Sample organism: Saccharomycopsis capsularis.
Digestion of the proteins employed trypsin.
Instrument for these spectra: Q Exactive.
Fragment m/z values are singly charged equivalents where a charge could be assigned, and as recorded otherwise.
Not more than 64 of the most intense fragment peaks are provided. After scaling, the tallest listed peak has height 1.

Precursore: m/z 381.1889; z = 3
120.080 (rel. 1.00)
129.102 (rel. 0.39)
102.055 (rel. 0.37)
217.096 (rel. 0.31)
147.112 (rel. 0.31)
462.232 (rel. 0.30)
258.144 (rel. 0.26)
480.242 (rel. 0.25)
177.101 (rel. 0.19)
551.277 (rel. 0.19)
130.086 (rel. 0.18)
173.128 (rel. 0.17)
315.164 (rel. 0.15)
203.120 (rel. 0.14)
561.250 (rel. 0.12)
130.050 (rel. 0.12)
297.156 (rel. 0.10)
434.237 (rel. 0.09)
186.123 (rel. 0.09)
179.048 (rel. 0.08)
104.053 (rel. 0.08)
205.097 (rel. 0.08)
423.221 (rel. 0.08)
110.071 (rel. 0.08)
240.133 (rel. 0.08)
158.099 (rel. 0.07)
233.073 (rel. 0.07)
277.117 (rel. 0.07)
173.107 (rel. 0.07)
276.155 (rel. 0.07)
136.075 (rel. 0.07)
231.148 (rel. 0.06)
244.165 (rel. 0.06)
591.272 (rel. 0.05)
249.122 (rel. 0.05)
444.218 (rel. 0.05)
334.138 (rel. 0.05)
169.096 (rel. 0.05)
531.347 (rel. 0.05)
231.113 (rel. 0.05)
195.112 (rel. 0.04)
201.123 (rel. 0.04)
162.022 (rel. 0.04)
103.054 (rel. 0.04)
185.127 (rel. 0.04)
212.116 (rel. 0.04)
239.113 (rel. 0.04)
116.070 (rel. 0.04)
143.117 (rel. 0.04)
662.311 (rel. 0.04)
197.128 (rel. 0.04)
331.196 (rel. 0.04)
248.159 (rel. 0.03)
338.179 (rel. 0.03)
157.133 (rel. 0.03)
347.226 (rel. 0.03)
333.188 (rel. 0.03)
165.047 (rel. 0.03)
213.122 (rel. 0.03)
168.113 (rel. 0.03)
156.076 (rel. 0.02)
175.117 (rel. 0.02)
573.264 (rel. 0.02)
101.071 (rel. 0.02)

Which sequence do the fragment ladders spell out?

Precursor record: m/z 381.1889 | charge 3+ | neutral mass 1140.545 Da.

y series, C-terminal end first, starting from the mass of water plus a proton (19.018):
y1 147.112: +128.094 = K
y2 276.155: +129.043 = E
y3 423.221: +147.066 = F
y4 480.242: +57.021 = G
y5 551.277: +71.035 = A
Last y ion to whole peptide (MH+): 590.28 = a gap that this step does not resolve

Series: b; read from: N-terminus; start: a proton (1.007):
b2 186.123: +185.116 = a gap that fits G + K (order open)
b3 315.164: +129.041 = E
b4 462.232: +147.068 = F
b5 591.272: +129.040 = E
b6 662.311: +71.039 = A

These steps get as far as [gap 185.116]EFEAGFEK, leaving the gaps open.

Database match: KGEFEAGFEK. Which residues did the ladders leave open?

The gap of 185.116 is KG, calculated 185.116.
Its calculated mass is 1140.545 Da, and the precursor gives 1140.545.

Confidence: 99%
Matched peaks: 102.055 -> immonium E, 120.080 -> immonium F, 129.102 -> y1-H2O, 130.086 -> y1-NH3, 147.112 -> y1, 168.113 -> b2-H2O, 169.096 -> b2-NH3, 177.101 -> internal-GF-CO, 186.123 -> b2, 205.097 -> internal-GF, 212.116 -> y3 2+, 249.122 -> internal-EF-CO, 258.144 -> y2-H2O, 276.155 -> y2, 277.117 -> internal-EF, 297.156 -> b3-H2O, 315.164 -> b3, 334.138 -> internal-GEF, 423.221 -> y3, 434.237 -> a4, 444.218 -> b4-H2O, 462.232 -> b4, 480.242 -> y4, 551.277 -> y5, 573.264 -> b5-H2O, 591.272 -> b5, 662.311 -> b6